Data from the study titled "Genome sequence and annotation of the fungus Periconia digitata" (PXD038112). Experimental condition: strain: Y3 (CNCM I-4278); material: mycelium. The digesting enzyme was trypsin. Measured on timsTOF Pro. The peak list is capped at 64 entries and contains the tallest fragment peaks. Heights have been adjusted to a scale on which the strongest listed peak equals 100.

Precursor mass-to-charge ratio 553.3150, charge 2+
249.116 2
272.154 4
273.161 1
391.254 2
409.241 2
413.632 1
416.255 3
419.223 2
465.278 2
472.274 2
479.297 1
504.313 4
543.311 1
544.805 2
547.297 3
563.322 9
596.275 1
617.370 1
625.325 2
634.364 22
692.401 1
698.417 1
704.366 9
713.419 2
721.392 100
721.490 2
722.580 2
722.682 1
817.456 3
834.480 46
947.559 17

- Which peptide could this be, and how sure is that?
  SALLSAFLQR, 99%

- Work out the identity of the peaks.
  272.154	b3
416.255	y3
419.223	internal LSAF
465.278	y8-18^2
472.274	b5
543.311	b6
544.805	prec-17^2
563.322	y4
634.364	y5
704.366	y6-17
721.392	y6
817.456	y7-17
834.480	y7
947.559	y8

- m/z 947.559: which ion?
  m/z 947.559 is due to y8, that is, the last 8 residues (LLSAFLQR), charge 1+.